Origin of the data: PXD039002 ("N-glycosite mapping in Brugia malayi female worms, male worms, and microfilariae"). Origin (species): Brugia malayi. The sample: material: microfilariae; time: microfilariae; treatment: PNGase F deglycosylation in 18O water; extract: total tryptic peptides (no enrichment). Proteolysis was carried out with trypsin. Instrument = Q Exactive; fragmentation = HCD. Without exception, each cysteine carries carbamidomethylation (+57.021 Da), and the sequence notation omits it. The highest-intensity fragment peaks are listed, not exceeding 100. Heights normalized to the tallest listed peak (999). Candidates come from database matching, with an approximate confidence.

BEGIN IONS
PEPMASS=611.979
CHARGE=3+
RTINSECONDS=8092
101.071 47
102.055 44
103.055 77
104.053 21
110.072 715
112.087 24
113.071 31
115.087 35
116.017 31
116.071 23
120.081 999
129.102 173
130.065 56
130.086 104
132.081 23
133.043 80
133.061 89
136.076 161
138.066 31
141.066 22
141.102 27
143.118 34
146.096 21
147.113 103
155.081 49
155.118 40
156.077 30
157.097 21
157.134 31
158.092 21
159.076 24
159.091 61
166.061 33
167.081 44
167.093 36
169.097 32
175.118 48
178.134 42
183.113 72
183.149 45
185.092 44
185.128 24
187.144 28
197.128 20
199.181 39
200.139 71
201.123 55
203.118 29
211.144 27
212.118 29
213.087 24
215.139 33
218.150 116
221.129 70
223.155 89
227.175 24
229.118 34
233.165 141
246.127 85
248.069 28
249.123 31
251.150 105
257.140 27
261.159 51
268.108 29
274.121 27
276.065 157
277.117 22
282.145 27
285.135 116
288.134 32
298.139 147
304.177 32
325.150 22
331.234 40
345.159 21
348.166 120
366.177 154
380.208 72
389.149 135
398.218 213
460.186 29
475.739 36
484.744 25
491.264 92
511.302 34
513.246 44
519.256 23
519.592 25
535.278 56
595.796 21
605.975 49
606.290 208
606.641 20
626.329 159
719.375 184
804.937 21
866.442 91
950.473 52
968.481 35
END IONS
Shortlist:
1. LFHLDPSGTFIDCLAK - confident, 99%
Elemental formula: C84H128N20O24S | Theoretical neutral mass: 1832.9131 Da | Intensity explained: 72% | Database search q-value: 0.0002 | From protein: Proteasome subunit alpha type (bma-pas-5, A0A0K0IYH9) | Protein positions: 152-167 | Organism: Brugia malayi | Neutral mass: 1832.915 Da
Marked peaks: 110.072 -> imm H, 120.081 -> imm F, 129.102 -> y1-H2O, 130.086 -> y1-NH3, 133.043 -> imm C(cam), 141.066 -> internal GT-H2O, 147.113 -> y1, 157.097 -> internal PS-CO, 157.134 -> internal LA-CO, 159.076 -> internal GT, 167.081 -> internal PS-H2O, 185.092 -> internal PS, 185.128 -> internal LA, 200.139 -> y2-H2O, 201.123 -> y2-NH3, 213.087 -> internal DP, 218.150 -> y2, 221.129 -> internal TF-CO, 223.155 -> internal HL-CO, 229.118 -> internal LD, 233.165 -> a2, 246.127 -> internal CL-CO, 248.069 -> internal DC-CO, 249.123 -> internal TF, 251.150 -> internal HL, 257.140 -> internal FH-CO, 261.159 -> b2, 274.121 -> internal CL, 276.065 -> internal DC, 285.135 -> internal FH, 331.234 -> y3, 345.159 -> internal CLA, 366.177 -> internal HLD, 380.208 -> b3-H2O, 389.149 -> internal IDC, 398.218 -> b3, 460.186 -> internal DCLA, 475.739 -> b9-H2O²⁺, 484.744 -> b9²⁺, 491.264 -> y4, 511.302 -> b4, 513.246 -> internal FHLD, 595.796 -> y11-H2O²⁺, 605.975 -> parent-H2O³⁺, 606.290 -> y5, 626.329 -> b5, 719.375 -> y6, 866.442 -> y7, 950.473 -> b9-H2O, 968.481 -> b9